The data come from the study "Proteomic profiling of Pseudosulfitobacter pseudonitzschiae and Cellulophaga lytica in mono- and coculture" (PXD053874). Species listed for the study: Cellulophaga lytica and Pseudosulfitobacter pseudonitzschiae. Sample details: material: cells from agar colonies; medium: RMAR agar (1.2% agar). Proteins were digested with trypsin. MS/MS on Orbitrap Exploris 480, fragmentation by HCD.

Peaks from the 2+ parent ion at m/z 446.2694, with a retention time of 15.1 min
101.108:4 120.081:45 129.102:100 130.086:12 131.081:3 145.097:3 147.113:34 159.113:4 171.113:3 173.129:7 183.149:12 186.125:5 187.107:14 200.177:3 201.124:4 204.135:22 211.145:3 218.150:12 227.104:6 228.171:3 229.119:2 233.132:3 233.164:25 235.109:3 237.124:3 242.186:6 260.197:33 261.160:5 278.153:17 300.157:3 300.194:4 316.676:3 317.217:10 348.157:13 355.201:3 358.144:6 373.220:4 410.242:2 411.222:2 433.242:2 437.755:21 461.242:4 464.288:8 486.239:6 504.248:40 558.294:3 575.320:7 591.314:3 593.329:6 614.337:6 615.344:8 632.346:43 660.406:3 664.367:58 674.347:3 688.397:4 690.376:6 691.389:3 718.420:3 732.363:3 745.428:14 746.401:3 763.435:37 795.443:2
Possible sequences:
- KVAADFIK (0.98)
Error: +1.9 ppm
Fragment ions: a1 at 101.11, imm F at 120.08, y1-18 at 129.10, y1-17 at 130.09, y1 at 147.11, internal VA at 171.11, a2 at 200.18, b2-17 at 211.15, b2 at 228.17, internal FI-28 at 233.16, y2-18 at 242.19, y2 at 260.20, internal FI at 261.16, b6^2+ at 316.68, b7^2+ at 373.22, parent-17^2+ at 437.76, y5-18 at 575.32, y5 at 593.33, b6-18 at 614.34, b6 at 632.35, y6 at 664.37, b7 at 745.43, y7 at 763.44